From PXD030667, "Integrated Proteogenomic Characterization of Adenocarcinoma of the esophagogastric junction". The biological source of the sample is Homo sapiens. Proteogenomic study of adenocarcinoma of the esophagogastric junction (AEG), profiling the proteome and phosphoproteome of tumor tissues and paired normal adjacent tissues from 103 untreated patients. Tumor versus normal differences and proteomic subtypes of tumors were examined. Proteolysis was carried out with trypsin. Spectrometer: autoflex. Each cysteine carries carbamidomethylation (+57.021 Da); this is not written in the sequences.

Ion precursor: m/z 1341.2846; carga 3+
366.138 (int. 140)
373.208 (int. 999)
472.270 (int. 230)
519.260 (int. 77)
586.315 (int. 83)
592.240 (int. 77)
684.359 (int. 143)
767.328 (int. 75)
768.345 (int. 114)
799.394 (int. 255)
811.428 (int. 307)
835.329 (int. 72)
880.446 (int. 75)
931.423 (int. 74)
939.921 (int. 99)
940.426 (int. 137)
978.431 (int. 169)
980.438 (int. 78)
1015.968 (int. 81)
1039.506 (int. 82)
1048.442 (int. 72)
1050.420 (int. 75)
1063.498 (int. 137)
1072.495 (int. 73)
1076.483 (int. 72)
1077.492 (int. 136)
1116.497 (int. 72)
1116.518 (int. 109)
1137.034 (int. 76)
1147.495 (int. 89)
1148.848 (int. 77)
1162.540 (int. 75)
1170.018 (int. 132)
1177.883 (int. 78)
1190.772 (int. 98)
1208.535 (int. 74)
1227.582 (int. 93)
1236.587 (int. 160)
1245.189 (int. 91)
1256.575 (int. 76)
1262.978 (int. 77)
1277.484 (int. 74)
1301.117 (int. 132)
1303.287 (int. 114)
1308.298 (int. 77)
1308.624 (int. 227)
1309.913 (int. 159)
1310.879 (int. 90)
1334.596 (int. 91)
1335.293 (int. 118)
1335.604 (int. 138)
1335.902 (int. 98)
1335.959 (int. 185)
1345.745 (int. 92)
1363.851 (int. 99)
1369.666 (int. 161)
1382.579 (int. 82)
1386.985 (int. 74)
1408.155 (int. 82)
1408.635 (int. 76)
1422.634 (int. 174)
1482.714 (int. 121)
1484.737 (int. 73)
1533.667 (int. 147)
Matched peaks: y3 (373.208); y4 (472.270); y5 (586.315); b6 (684.359); y13-NH3++ (767.328); b7 (799.394); y7 (811.428); y8-H3PO4 (880.446); y16-NH3++ (931.423); y16++ (939.921); y16++ M+1 (940.426); y8 (978.431); b20-H2O++ (1063.498); b20++ (1072.495); y19++ (1076.483); b23-H2O++ (1227.582); b23++ (1236.587); b11 (1256.575); prec-H3PO4+++ (1308.624); prec-H2O+++ (1335.293); y11 (1335.604); b12 (1369.666); b26++ (1408.155); y12 (1422.634); b13 (1482.714); y13-NH3 (1533.667)
Best hit: KQQGLEDAEQELLSDDASSVSQIQSQTQS(+79.97)PQNVPEK
Estimated probability: 90%
Other contenders: none close
Calculated monoisotopic mass: 4020.8437 Da
Share of listed intensity explained: 55%
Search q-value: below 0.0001
Protein match: Gamma-adducin (ADD3, Q9UEY8)
Location: 572-607
Species: Homo sapiens
Stretches of unproven order: K1-E6, A8-E11, S14-A17, S18-V20, S21-I23, T27-Q28, P30-Q31, P34-K36